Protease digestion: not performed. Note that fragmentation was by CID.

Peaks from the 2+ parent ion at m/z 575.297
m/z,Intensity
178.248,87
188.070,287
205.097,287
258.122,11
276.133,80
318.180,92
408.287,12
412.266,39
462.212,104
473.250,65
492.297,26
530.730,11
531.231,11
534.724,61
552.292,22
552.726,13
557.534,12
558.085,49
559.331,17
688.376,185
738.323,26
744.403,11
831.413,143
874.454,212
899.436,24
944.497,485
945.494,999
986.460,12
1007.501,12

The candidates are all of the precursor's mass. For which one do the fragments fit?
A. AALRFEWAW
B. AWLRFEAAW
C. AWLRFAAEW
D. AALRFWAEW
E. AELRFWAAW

A
Series b and y, matched ions: 11 for A, 6 for B, 4 for C, 7 for D and 5 for E.

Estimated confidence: 0.99
Identified fragments:
* 205.097 = y1
* 258.122 = y2-H2O
* 276.133 = y2
* 412.266 = b4
* 462.212 = y3
* 473.250 = b8++
* 559.331 = b5
* 688.376 = b6
* 738.323 = y5
* 874.454 = b7
* 945.494 = b8
* 1007.501 = y7